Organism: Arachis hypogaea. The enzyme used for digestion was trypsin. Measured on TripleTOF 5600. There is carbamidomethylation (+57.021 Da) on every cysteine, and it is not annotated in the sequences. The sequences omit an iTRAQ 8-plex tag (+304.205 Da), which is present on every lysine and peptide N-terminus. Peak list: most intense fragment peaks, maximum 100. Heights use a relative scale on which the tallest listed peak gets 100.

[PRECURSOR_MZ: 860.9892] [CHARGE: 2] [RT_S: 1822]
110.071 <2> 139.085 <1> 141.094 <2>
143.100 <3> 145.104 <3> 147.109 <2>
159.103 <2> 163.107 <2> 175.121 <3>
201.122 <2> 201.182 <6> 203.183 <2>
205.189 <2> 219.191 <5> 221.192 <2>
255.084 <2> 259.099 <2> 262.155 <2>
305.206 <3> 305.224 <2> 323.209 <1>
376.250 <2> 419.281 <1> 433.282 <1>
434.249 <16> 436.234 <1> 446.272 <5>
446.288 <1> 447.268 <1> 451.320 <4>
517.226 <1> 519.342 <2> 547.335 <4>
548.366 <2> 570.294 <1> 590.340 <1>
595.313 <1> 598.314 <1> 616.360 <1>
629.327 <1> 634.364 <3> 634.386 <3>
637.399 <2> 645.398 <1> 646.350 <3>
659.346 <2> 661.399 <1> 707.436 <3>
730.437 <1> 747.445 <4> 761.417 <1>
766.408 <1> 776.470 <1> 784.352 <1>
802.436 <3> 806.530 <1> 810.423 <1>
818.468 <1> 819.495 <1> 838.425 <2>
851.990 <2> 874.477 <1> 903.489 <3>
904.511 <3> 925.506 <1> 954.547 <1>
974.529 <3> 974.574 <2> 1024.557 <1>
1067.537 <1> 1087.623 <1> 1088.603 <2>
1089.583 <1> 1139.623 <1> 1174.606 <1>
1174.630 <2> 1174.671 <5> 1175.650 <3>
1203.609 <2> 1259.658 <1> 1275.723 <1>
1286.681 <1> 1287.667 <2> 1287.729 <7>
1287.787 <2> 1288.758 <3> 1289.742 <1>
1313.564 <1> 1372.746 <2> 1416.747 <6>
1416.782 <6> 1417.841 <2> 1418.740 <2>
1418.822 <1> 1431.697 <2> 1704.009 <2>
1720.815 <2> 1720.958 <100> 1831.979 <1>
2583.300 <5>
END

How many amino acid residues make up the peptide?
Peptide length = 14 residues.

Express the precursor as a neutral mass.
1719.964 Da, which is the difference m/z − 1.00728 multiplied by 2.

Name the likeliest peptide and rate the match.
EISLATGVAEGTIR (prob. 99%)

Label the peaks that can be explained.
  175.121 y1
  434.249 b1
  446.272 y4
  519.342 a2
  547.335 b2
  616.360 b3-H2O
  629.327 y6-NH3
  634.364 b3
  646.350 y6
  747.445 b4
  802.436 y8
  851.990 precursor-H2O²⁺
  903.489 y9
  974.529 y10
  1087.623 y11
  1174.630 y12
  1275.723 b10
  1287.729 y13